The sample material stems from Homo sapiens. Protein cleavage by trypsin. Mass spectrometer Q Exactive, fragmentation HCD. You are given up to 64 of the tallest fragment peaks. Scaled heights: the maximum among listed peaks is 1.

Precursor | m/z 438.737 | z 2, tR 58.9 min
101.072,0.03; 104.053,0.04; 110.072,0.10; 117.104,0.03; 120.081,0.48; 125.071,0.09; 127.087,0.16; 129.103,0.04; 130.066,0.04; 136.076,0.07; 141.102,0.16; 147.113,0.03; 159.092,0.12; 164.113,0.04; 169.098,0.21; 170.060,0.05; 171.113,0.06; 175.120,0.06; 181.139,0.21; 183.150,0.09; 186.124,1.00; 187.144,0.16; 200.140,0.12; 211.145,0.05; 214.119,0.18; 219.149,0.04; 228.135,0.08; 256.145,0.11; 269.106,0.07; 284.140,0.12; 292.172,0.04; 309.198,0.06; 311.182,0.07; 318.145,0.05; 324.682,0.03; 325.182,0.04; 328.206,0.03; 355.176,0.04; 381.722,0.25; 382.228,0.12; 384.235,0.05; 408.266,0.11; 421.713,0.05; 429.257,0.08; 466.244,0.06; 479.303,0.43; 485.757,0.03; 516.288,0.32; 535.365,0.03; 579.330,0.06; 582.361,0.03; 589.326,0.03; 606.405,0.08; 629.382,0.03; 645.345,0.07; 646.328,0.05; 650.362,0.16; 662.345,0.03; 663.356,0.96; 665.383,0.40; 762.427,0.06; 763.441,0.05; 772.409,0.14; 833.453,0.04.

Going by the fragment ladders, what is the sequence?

Precursor m/z = 438.737, charge = 2+, neutral mass = 875.459 Da.

Take water plus a proton (19.018) as the start and read the y series from the C-terminus:
y1 181.139: +162.121 = R(+6.02)
y2 328.206: +147.067 = F
y3 429.257: +101.051 = T
y4 516.288: +87.031 = S
y5 663.356: +147.068 = F
y6 762.427: +99.071 = V
The whole peptide (MH+) lies 114.04 above the last y ion, matching N

NVFSTFR[Label:13C(6)] matches; calculated mass 875.460 Da.

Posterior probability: 0.99
Matched peaks: 120.081 imm F; 164.113 y1-NH3; 181.139 y1; 186.124 a2; 214.119 b2; 311.182 y2-NH3; 328.206 y2; 429.257 y3; 516.288 y4; 645.345 y5-H2O; 646.328 y5-NH3; 663.356 y5; 762.427 y6